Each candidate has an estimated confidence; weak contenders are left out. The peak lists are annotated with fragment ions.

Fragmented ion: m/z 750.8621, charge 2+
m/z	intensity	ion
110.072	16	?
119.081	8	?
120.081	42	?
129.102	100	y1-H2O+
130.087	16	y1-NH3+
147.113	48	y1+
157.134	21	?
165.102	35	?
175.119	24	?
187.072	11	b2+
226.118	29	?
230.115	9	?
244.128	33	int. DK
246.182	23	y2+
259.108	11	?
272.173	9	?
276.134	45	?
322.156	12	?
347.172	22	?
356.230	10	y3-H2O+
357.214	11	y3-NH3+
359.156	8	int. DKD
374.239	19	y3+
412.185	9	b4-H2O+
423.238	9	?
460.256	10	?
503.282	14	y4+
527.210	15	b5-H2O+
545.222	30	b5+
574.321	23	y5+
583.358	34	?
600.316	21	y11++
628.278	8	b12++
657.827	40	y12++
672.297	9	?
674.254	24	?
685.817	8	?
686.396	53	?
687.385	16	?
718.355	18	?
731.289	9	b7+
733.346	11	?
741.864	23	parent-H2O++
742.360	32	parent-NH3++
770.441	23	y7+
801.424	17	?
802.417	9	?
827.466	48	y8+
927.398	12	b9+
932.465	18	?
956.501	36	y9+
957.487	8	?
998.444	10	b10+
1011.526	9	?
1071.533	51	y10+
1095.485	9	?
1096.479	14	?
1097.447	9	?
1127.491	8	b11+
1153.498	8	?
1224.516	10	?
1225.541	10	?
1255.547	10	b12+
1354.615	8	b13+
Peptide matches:
- GEDKDEGPVAEQVK (confident, 99%)
Modifications: none | Chemical formula: C62H101N17O26 | Calculated mass: 1499.7104 Da | Error: -0.5 ppm | Cleavages seen: 11 of 13 | Protein match: Ataxin-2-like protein (ATXN2L, Q8WWM7) | Position in protein: 642-655 | Measured neutral mass: 1499.710 Da

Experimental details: The study covers Homo sapiens and Mus musculus. Proteins were cut into peptides with trypsin. The measurements were made on Q Exactive.